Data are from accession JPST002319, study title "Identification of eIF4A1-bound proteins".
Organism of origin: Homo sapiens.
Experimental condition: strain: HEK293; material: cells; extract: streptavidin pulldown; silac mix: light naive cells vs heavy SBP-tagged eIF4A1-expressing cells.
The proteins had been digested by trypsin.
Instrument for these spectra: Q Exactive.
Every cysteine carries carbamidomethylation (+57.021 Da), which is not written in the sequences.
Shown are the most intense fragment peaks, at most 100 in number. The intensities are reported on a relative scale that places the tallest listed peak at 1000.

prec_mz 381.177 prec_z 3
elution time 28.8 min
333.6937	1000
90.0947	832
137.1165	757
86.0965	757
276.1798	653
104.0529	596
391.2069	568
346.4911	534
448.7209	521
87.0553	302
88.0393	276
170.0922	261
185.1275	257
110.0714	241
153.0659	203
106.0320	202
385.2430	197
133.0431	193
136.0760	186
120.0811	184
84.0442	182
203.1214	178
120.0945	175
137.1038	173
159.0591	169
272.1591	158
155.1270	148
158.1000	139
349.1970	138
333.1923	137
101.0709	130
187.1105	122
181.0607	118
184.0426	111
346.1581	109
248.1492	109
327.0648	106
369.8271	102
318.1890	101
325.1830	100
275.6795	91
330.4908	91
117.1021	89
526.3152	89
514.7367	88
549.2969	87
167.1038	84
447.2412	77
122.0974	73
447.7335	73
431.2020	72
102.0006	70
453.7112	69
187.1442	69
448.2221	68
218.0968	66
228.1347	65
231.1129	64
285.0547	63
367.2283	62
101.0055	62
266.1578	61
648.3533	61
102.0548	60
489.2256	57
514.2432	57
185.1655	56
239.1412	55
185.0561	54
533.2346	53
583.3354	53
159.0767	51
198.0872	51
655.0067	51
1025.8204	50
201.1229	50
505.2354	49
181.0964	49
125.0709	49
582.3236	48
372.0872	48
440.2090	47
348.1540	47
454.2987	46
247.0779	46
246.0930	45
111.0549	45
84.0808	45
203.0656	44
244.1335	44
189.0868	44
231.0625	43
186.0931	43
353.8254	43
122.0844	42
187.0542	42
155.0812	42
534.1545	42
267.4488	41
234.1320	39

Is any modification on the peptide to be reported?
Yes, it bears a heavy SILAC label on R6 and a heavy SILAC label on R9.

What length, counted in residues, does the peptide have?
9 residues long.

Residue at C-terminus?
The residue is arginine (R).

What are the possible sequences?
{"NMDDDR[Label:13C(6)15N(4)]LSR[Label:13C(6)15N(4)]": 0.99}

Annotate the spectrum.
86.10 imm L/I, 87.06 a1, 88.04 imm D, 104.05 imm M, 185.13 y1, 218.10 a2, 246.09 b2, 272.16 y2, 276.18 y4^2+, 325.18 y5-NH3^2+, 333.69 y5^2+, 385.24 y3, 391.21 y6^2+, 440.21 y7-NH3^2+, 448.72 y7^2+, 505.24 y8-H2O^2+, 514.24 y8^2+

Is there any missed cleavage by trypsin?
The peptide contains none.